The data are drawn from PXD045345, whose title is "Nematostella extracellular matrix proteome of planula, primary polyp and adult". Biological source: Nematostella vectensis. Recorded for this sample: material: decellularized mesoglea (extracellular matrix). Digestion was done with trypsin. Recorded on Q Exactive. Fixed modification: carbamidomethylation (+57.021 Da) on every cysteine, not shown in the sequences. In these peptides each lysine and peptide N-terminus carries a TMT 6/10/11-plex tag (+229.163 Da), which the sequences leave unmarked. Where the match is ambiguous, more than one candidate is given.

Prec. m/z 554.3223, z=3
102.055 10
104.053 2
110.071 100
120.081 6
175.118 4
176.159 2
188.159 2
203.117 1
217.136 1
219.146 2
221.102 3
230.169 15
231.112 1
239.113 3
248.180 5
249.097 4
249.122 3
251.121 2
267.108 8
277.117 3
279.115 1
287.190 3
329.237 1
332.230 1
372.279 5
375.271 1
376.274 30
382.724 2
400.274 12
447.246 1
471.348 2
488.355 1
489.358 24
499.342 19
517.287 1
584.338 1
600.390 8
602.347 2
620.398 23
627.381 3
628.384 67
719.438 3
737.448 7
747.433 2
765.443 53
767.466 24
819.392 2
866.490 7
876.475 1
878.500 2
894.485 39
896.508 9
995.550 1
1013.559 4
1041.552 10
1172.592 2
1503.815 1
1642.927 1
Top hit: GIVEHEFMIK, 99%
Mods: only the fixed ones
Theoretical neutral mass: 1659.9424 Da
Mass error: +1.6 ppm
Bond coverage: 9 of 9
Protein: Uncharacterized protein (NEMVEDRAFT_v1g234118, A7RKI8)
Position in protein: 187-196
Measured neutral mass: 1659.945 Da
Fragment annotation: 110.071 = H immonium | 628.384 = b4 | 765.443 = b5 | 894.485 = b6 | 376.274 = y1 | 489.358 = y2 | 767.466 = y4 | 620.398 = y3 | 499.342 = b3 | 230.169 = whole tag | 400.274 = b2 | 1041.552 = b7 | 102.055 = E immonium | 896.508 = y5 | 600.390 = a4 | 267.108 = int(EH) | 737.448 = a5 | 866.490 = a6 | 120.081 = F immonium | 372.279 = a2 | 249.097 = int(EH-H2O) | 1013.559 = a7 | 249.122 = int(EF-CO) | 239.113 = int(EH-CO) | 287.190 = b1 | 277.117 = int(EF) | 747.433 = b5-H2O | 471.348 = a3 | 878.500 = y5-H2O | 104.053 = M immonium | 1172.592 = b8 | 251.121 = int(FM-CO) | 876.475 = b6-H2O | 279.115 = int(FM) | 517.287 = y6++